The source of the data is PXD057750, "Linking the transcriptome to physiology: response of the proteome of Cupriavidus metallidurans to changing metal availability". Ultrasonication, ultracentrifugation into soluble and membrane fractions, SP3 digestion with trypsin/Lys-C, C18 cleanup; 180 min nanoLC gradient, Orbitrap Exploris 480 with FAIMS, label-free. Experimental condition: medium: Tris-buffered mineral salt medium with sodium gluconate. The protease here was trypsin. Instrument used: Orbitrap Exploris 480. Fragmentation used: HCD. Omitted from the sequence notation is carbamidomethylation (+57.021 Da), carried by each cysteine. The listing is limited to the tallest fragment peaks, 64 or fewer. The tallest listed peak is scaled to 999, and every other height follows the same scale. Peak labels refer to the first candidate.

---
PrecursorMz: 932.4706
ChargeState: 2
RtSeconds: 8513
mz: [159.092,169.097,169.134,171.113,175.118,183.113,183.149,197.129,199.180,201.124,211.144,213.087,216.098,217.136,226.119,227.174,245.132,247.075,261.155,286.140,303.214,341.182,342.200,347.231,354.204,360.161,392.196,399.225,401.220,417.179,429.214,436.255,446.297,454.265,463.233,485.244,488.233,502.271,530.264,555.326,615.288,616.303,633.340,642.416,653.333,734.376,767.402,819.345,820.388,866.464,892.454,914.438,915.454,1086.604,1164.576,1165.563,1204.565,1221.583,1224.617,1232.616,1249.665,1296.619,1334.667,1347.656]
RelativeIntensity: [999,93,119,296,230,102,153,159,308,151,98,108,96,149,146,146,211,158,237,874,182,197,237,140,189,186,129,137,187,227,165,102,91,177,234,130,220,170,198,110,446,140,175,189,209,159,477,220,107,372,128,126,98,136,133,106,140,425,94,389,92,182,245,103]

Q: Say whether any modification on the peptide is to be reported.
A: Negative.

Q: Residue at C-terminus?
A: Residue: lysine (K).

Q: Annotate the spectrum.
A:
m/z 261.155: y2
m/z 392.196: y3
m/z 463.233: y4
m/z 633.340: y6
m/z 892.454: y9
m/z 1164.576: y12
m/z 1221.583: y13
m/z 1334.667: y14
m/z 171.113: b2
m/z 286.140: b3
m/z 417.179: b4
m/z 530.264: b5
m/z 1204.565: y13-NH3
m/z 502.271: a5
m/z 216.098: internal GGT
m/z 360.161: internal LDM

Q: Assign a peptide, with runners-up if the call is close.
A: GLDMLLGGTNSATGLAMNK
How sure: 99%

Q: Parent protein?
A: ABC-type transporter, periplasmic component (Rmet_3518, Q1LHI6), residues 97 to 115.

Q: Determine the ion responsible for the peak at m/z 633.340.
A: m/z 633.340 = y6; the last 6 residues (GLAMNK), charge 1+.

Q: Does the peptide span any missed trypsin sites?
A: Zero.

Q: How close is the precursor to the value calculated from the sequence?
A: Using the theoretical m/z of 932.4688, one obtains an error of +1.9 ppm.